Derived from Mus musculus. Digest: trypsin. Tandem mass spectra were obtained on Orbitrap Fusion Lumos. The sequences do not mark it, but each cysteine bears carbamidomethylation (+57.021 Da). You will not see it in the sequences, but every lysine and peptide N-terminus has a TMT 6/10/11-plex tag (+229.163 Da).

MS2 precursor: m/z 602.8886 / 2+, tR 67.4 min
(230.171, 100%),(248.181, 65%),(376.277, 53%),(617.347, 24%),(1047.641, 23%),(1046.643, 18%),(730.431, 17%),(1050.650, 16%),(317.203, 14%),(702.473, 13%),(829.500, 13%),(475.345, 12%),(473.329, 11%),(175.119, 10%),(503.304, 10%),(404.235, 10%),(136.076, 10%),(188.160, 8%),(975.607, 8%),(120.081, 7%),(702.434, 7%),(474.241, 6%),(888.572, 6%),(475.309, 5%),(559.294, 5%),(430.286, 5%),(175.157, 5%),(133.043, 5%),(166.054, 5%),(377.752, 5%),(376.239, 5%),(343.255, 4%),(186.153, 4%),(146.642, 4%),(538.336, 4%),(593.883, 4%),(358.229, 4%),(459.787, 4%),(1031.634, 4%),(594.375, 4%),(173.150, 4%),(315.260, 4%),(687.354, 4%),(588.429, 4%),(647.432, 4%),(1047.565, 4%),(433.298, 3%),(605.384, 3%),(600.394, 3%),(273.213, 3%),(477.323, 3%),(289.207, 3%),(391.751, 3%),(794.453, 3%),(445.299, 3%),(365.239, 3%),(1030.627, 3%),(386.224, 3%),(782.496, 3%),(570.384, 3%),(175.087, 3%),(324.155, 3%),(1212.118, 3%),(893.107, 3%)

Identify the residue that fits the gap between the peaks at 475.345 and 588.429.
The residue mass of leucine or isoleucine (L/I) is 113.084, which matches the gap of 113.084.

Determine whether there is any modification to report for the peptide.
Modifications to report: none.

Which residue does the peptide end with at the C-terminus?
Residue: lysine (K).

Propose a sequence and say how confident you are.
SSVNLVK (prob. 99%)

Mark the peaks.
230.17: whole tag, 376.28: y1, 617.35: b4, 730.43: b5, 317.20: b1, 702.47: y4, 829.50: b6, 475.35: y2, 503.30: b3, 404.24: b2, 702.43: a5, 888.57: y6, 475.31: a3, 376.24: a2, 593.88: precursor-18^2+, 594.38: precursor-17^2+, 588.43: y3, 289.21: a1, 386.22: b2-18

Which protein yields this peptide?
Heat shock 70 kDa protein 12B (Hspa12b, Q9CZJ2), residues 433 to 439.

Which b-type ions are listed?
b1, b2, b3, b4, b5 and b6.

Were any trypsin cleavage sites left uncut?
Zero.